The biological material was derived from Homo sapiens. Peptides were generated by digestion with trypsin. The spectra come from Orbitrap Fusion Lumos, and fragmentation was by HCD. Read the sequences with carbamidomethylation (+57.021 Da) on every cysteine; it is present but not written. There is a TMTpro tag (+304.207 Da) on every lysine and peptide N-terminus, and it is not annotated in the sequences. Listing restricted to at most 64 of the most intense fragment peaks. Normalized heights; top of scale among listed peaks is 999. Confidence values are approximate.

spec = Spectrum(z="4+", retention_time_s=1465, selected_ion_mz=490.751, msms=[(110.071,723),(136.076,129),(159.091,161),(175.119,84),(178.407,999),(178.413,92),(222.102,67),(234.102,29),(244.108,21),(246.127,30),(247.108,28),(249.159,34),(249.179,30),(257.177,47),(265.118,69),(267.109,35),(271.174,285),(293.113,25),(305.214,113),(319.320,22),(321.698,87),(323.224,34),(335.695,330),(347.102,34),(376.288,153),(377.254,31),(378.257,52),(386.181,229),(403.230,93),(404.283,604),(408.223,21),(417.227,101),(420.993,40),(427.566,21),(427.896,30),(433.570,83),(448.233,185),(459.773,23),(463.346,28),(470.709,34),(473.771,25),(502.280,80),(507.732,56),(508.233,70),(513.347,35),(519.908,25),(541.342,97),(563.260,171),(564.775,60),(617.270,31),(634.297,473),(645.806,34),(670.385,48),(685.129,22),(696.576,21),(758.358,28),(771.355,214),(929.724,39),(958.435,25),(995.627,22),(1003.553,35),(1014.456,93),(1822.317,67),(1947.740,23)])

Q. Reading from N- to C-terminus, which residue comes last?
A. Residue: arginine (R).

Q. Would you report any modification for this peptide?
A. Nope.

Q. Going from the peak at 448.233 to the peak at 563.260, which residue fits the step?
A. They sit 115.027 apart, and that matches aspartate (D) (residue mass 115.027).

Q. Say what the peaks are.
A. {"110.07": "imm H", "136.08": "imm Y", "159.09": "imm W", "175.12": "y1", "244.11": "int. GW", "265.12": "int. EY-28", "267.11": "int. HE", "271.17": "b2^2", "293.11": "int. EY", "305.21": "tag ion", "335.70": "b3^2", "347.10": "int. ADC", "376.29": "a1", "386.18": "y6^2", "404.28": "b1", "408.22": "b4-18^2", "417.23": "b4^2", "448.23": "y3", "470.71": "y7-17^2", "473.77": "b5^2", "502.28": "b6^2", "507.73": "y8^2", "508.23": "y8^2 iso1", "513.35": "a2", "541.34": "b2", "563.26": "y4", "617.27": "y5-17", "634.30": "y5", "645.81": "y10^2", "670.39": "b3", "771.36": "y6", "1003.55": "b6", "1014.46": "y8"}

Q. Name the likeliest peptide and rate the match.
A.
* VHEYLGWHADCIR, 99%